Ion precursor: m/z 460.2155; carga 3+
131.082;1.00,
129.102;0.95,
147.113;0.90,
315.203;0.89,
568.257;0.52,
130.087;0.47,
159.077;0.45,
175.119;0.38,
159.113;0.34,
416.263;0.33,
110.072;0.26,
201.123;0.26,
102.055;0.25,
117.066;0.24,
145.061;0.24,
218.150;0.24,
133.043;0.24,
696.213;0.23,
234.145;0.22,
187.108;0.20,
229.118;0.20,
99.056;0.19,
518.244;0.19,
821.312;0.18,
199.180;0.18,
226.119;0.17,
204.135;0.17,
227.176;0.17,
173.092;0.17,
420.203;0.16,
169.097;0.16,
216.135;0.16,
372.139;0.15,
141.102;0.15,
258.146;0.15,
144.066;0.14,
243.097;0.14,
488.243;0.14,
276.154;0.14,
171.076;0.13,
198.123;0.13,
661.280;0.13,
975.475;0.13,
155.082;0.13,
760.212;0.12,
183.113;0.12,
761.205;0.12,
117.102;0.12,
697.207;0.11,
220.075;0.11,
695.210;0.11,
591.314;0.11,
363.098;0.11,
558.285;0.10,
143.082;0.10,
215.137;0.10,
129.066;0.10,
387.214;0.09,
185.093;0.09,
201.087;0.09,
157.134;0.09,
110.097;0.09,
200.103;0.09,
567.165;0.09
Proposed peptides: {"GSVC[+57.0215]SDSKQDPAK": 0.99}
PTMs: carbamidomethylation on C4; Calculated mass: 1377.6194 Da; Precursor mass error: +3.8 ppm; Cleavages seen: 8 of 12; Species: Caenorhabditis elegans
Identified fragments:
- a2, 117.07
- y1-18, 129.10
- y1-17, 130.09
- immonium C(cam), 133.04
- b2, 145.06
- y1, 147.11
- y2-17, 201.12
- a3, 216.14
- y2, 218.15
- b3-18, 226.12
- y3, 315.20
- int C[+57.0215]SD, 363.10
- y7(2+), 387.21
- y9(2+), 488.24
- y5, 558.29
- y10(2+), 568.26
- y9, 975.48

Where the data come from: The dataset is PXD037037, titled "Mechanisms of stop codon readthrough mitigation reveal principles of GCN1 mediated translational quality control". The study's record names Caenorhabditis elegans and Homo sapiens. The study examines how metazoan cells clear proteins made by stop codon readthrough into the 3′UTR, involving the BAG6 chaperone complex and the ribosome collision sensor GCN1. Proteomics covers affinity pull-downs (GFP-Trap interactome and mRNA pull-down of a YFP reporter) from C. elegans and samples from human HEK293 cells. Protease used: trypsin. The spectra come from Q Exactive HF, and fragmentation was by HCD.